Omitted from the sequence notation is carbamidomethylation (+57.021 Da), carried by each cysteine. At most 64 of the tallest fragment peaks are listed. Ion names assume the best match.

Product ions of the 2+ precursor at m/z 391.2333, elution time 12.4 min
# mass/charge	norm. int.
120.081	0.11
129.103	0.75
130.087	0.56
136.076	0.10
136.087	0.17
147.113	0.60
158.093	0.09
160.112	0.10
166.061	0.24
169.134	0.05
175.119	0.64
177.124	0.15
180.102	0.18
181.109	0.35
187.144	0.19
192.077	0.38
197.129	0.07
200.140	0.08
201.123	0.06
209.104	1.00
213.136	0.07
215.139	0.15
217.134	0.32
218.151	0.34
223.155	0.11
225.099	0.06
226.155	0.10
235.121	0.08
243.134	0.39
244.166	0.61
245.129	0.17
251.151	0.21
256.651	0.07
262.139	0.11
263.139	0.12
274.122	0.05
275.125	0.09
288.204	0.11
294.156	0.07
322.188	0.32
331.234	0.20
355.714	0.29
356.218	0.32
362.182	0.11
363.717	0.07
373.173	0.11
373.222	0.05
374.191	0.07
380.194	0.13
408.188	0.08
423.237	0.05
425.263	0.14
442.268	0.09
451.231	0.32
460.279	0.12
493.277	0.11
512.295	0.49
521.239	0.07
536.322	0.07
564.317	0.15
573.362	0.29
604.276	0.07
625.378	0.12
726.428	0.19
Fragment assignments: y(1) at 147.113, y(2) at 218.151, y(3) at 331.234, y(4) at 460.279, y(5) at 573.362, y(6)++ at 355.714, b(2) at 209.104, b(3) at 322.188, b(4) at 451.231, b(5) at 564.317, y(1)-H2O at 129.103, y(1)-NH3 at 130.087, y(2)-H2O at 200.140, y(2)-NH3 at 201.123, y(4)-H2O at 442.268, a(2) at 181.109, a(4) at 423.237, a(5) at 536.322, internal LEL at 356.218, internal HLE-H2O at 362.182, internal HLE at 380.194, internal HLEL at 493.277
Interpretation: AHLELAK
Confidence in the match: high, 99%
Other contenders: none close
Chemical formula: C35H60N10O10 | Bond coverage: 6 of 6 | Observed mass: 780.452 Da

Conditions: The sample was sourced from Moorella thermoacetica ATCC 39073. Recorded for this sample: strain: ATCC 39073. enzyme=trypsin. MS2 spectra: HCD, acquired on Orbitrap Fusion Lumos.